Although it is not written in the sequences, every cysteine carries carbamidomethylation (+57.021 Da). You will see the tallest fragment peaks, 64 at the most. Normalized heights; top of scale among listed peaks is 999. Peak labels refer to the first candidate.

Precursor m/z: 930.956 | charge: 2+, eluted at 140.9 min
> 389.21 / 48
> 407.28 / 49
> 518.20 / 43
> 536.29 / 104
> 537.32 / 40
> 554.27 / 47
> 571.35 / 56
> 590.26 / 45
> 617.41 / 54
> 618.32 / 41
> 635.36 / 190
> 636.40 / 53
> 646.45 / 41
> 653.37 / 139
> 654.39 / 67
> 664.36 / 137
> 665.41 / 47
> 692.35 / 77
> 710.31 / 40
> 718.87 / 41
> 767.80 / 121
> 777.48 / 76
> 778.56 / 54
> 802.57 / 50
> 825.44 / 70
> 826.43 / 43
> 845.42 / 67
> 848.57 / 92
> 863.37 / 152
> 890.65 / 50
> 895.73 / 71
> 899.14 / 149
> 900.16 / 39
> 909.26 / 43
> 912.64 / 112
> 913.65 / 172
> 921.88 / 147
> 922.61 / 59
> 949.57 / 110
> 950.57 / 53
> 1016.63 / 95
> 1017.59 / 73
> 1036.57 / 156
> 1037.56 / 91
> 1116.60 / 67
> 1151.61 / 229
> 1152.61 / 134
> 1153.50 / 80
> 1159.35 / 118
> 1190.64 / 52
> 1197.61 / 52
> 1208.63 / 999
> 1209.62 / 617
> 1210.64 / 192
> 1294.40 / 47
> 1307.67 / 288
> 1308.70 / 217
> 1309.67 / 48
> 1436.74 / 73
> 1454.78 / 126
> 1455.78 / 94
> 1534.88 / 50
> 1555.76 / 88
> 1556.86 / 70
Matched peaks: [(1208.63, "y11"), (1209.62, "y11 M+1"), (1307.67, "y12"), (1151.61, "y10"), (1308.70, "y12 M+1"), (635.36, "b6-18"), (1036.57, "y9"), (921.88, "precursor-18^2"), (653.37, "b6"), (664.36, "y5"), (1152.61, "y10 M+1"), (1454.78, "y13"), (949.57, "y8"), (536.29, "y4"), (1455.78, "y13 M+1"), (848.57, "y7"), (1037.56, "y9 M+1"), (1555.76, "y14"), (692.35, "b7-18"), (777.48, "y6"), (825.44, "b8"), (1556.86, "y14 M+1"), (950.57, "y8 M+1"), (636.40, "b6-18 M+1"), (1190.64, "y11-18"), (1197.61, "b12"), (389.21, "b4-18"), (665.41, "y5 M+1"), (554.27, "b5"), (826.43, "b8 M+1"), (646.45, "y5-18"), (710.31, "b7"), (537.32, "y4 M+1")]
Proposed sequence: M[Oxidation]SATFVGN[Deamidated]STAIQELFK
Assignment confidence: 98%
Next best: none close
Modified residues: oxidation on M1 and deamidation on N8
Calculated mass: 1859.8975 Da
Intensity explained: 67%
Cleavages seen: 11 of 16
Order taken from the database: M1-A3, E14-K17

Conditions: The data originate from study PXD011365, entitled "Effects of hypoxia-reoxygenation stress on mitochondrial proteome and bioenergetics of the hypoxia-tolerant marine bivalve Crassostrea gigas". Biological source: Magallana gigas. Conditions of this sample: material: gill mitochondria; extract: phosphoprotein-enriched mitochondrial proteins. The digest was prepared with trypsin. Fragmentation by CID. Fragments were measured at unit resolution, so match them within 0.5 m/z.